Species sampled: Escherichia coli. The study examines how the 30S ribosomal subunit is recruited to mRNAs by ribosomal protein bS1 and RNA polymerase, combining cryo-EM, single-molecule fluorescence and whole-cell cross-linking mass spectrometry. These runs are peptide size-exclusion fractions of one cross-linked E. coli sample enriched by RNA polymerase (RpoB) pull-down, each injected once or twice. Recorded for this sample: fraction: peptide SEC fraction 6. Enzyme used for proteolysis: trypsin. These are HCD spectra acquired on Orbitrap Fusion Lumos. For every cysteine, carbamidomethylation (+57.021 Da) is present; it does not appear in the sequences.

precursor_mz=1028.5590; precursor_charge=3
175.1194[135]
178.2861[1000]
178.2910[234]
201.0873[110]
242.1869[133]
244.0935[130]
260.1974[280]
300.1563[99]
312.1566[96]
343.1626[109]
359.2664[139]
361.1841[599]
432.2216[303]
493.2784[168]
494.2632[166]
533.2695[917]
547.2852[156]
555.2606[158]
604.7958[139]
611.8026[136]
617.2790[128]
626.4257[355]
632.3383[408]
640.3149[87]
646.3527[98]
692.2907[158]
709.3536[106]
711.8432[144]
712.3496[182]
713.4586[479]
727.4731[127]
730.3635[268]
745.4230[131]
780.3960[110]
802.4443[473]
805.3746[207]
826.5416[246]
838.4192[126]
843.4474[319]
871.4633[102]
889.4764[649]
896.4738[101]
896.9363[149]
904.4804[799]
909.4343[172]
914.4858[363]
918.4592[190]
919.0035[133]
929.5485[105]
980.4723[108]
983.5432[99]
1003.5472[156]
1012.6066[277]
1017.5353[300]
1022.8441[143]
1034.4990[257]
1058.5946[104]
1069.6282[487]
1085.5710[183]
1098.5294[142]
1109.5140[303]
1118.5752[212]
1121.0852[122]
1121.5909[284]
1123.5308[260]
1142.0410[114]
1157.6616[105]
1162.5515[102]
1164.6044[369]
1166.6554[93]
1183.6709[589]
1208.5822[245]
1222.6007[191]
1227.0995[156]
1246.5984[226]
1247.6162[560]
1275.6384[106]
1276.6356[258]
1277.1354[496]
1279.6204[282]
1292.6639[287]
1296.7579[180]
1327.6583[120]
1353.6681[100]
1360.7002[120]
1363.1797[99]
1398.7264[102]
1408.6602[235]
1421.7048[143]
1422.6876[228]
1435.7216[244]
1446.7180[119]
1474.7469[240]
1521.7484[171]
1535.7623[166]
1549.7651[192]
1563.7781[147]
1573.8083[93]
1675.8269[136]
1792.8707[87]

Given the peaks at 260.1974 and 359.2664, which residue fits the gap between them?
The observed gap, 99.0690, agrees with the residue mass of valine (V), 99.0684.

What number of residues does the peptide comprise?
30 residues.

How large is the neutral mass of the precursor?
3082.655 Da [(m/z − 1.00728) × 3].

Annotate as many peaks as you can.
m/z 260.1974: y2 +IK
m/z 359.2664: y3 +V
m/z 626.4257: y6 +GPI
m/z 713.4586: y7 +S
m/z 826.5416: y8 +I
m/z 1012.6066: y10 +GE
m/z 1069.6282: y11 +G
m/z 1183.6709: y12 +N
m/z 1296.7579: y13 +I
m/z 244.0935: b3 +GDA
m/z 343.1626: b4 +V
m/z 692.2907: b7 +ADY
m/z 805.3746: b8 +I
m/z 918.4592: b9 +I
m/z 1246.5984: b12 +DNV
m/z 1446.7180: b14 +SI
m/z 242.1869: y2-H2O
m/z 1166.6554: y12-NH3

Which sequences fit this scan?
1) GDAVADYIIDNVSILDLINGGEISGPIVIK: 0.99

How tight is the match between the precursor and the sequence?
m/z calculated: 1028.5552. Resulting error: +3.7 ppm.

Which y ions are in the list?
y2, y3, y6, y7, y8, y10, y11, y12 and y13.